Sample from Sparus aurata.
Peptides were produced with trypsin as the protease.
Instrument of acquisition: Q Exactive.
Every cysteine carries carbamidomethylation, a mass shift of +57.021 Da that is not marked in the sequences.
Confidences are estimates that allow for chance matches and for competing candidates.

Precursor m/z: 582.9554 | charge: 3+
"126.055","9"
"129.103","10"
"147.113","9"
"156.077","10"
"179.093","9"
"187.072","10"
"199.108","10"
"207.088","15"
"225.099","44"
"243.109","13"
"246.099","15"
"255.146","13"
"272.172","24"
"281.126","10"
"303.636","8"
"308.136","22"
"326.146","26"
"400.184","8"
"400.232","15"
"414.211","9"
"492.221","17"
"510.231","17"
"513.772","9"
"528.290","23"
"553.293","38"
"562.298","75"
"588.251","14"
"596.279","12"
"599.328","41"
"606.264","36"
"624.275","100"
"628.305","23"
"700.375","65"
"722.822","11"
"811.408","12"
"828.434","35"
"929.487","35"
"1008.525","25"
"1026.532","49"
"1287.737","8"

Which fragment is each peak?
b6 (624.275) | y10 2+ (562.298) | y6 (700.375) | y9 (1026.532) | b2 (225.099) | y5 (599.328) | y10-H2O 2+ (553.293) | b6-H2O (606.264) | y8 (929.487) | y7 (828.434) | b3 (326.146) | y9-H2O (1008.525) | y2 (272.172) | y4 (528.290) | b3-H2O (308.136) | b5-H2O (492.221) | b5 (510.231) | y3 (400.232) | b2-H2O (207.088) | y2-NH3 (255.146) | y7-NH3 (811.408) | a6 (596.279) | int TP (199.108) | y9 2+ (513.772) | int TPSN (400.184) | b6-H2O 2+ (303.636)

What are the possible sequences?
1. HSTPSNPPTQTAQQPR (99%)

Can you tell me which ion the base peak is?
m/z: 624.275 | Ion: b6 | Description: the first 6 residues (HSTPSN), charge 1+

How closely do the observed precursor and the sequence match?
A theoretical m/z of 582.9554 puts the error at -0.1 ppm.